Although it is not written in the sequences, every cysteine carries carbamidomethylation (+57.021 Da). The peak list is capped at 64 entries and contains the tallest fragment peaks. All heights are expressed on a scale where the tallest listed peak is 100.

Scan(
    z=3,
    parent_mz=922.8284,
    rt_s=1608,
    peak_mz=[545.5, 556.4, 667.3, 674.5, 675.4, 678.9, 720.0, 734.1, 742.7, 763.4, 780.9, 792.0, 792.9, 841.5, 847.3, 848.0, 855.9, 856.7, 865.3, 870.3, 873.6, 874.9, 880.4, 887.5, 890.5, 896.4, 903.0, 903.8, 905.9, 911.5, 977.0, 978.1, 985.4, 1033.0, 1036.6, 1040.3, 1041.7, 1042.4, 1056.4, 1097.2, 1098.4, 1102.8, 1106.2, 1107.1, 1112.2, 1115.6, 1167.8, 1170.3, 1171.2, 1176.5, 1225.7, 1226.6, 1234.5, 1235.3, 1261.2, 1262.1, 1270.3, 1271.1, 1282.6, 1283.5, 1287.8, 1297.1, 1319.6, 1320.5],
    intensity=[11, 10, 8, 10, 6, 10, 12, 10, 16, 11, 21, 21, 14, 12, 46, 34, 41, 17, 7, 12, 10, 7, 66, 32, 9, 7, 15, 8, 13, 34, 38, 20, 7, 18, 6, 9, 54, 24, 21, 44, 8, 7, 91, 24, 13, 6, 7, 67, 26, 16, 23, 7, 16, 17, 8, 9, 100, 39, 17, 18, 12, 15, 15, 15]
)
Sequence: KVAEKEELEQGSRPAPTLEEEKIR, probability 99%
Mass error: +2.7 ppm | Explained intensity: 53% | Neutral mass: 2765.463 Da | Order not fixed by the main ion series: L8-E9, Q10-G11, P14-E19, K22-I23
Matched peaks:
545.5,y4
674.5,y5
1282.6,y11
720.0,y12^2
763.4,y13^2
855.9,y15^2
977.0,y17^2
1041.7,y18^2
1106.2,y19^2
1170.3,y20^2
1234.5,y21^2
1270.3,y22^2
847.3,y22^3
1319.6,y23^2
880.4,y23^3
556.4,b5
1056.4,b9
1176.5,b21^2
1297.1,b23^2
667.3,b6-H2O
734.1,b13-H2O^2
1102.8,b20-H2O^2
1287.8,b23-H2O^2
1283.5,y11 M+1

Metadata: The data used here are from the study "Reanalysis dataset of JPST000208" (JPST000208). The sample analysed here came from Homo sapiens. Conditions of this sample: material: cultured cells; health: colorectal cancer; mixed cell lines: SW480 (non-metastatic) and SW620 (metastatic). Protease: trypsin. Instrument of acquisition: LTQ Orbitrap Velos. Fragments were measured at unit resolution, so match them within 0.5 m/z.